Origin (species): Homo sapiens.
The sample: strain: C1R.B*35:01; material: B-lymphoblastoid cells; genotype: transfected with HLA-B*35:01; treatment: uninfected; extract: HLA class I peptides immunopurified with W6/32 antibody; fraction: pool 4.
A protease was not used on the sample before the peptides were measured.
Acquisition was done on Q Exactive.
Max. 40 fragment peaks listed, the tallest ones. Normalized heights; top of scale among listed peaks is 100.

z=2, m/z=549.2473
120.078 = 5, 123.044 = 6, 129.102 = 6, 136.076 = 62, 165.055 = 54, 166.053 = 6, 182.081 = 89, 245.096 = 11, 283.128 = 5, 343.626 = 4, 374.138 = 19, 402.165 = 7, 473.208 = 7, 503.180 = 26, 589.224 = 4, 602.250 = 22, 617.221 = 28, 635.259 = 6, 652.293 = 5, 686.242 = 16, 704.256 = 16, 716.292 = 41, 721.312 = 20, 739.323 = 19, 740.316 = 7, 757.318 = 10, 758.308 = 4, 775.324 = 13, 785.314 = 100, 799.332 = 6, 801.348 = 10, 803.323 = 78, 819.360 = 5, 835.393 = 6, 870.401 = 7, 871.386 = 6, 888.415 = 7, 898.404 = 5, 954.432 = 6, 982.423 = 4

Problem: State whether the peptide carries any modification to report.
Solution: Yes, modified as follows: oxidation on M3.

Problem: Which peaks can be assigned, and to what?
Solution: y1 +Y 182.081, b4 473.208, b5 +E 602.250, b6 +N 716.292, b7 +S 803.323, b6-CH4SO 652.293, b7-CH4SO 739.323, b7-H2O 785.314, b8-H2O 898.404, a7 775.324, int. PM[Oxidation] 245.096, int. PM[Oxidation]E 374.138, int. PM[Oxidation]EE 503.180, int. PM[Oxidation]EEN 617.221, int. PM[Oxidation]EENS 704.256, imm. Y 136.076

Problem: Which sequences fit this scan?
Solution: VPM[Oxidation]EENSIY (firm, 98%)